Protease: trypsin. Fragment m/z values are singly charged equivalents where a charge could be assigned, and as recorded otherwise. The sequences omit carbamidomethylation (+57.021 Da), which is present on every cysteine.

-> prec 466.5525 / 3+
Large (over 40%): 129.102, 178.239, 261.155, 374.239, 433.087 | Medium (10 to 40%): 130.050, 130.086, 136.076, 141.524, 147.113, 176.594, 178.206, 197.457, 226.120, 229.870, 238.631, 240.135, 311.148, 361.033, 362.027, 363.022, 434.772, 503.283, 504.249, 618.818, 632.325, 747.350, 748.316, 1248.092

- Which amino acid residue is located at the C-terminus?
  Lysine (K).

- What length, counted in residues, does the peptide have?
  The peptide has 11 residues.

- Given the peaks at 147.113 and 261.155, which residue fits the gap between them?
  The gap equals 114.042 and corresponds to asparagine (N), which has a residue mass of 114.043.

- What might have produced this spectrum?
  EKYTEDEELNK (very high)

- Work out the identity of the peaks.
  y1-H2O 129.102
y1-NH3 130.086
imm Y 136.076
y1 147.113
b2-H2O 240.135
y2 261.155
y3 374.239
y4 503.283
b4-H2O 504.249
y5 632.325
y6 747.350
b6-H2O 748.316

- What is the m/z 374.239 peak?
  Assignment for m/z 374.239: y3, i.e. the last 3 residues (LNK), charge 1+.

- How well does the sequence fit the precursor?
  Theory gives m/z 466.5525; the error is then -0.1 ppm.